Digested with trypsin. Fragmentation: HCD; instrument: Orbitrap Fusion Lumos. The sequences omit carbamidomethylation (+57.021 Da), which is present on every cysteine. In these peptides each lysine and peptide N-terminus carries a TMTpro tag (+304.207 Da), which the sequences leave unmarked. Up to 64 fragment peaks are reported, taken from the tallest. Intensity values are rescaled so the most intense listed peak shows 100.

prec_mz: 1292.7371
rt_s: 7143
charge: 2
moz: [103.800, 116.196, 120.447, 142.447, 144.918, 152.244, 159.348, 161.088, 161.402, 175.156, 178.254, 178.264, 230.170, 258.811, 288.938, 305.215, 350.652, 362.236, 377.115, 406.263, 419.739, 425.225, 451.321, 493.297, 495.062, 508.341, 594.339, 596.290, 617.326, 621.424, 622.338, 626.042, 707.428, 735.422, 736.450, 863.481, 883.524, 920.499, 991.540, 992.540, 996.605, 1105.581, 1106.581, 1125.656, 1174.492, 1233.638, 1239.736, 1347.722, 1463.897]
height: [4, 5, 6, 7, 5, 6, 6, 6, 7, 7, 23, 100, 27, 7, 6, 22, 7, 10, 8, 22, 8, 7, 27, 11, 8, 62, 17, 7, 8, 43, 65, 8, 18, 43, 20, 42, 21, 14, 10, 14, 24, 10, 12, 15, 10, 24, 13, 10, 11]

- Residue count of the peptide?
  Its length is 18 residues.

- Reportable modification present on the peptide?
  No, there is none to report.

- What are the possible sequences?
  TSEIQGANQLLELFDLGK
Certainty: 90%

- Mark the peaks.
  whole tag at 305.215; b1 at 406.263; y1 at 451.321; b2 at 493.297; y2 at 508.341; a3 at 594.339; y3 at 621.424; b3 at 622.338; a4 at 707.428; b4 at 735.422; y4 at 736.450; b5 at 863.481; y5 at 883.524; b6 at 920.499; b7 at 991.540; y6 at 996.605; b8 at 1105.581; b8 isotope at 1106.581; y7 at 1125.656; b9 at 1233.638

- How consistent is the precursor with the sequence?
  Taking 1292.7275 as the calculated m/z, the error equals +7.4 ppm.

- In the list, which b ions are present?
  b1, b2, b3, b4, b5, b6, b7, b8 and b9.

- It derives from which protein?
  Magnesium-dependent phosphatase 1 (Mdp1, Q9D967), residues 71 to 88.

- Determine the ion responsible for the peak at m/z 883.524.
  m/z 883.524 is labelled y5, which refers to the last 5 residues (FDLGK), charge 1+.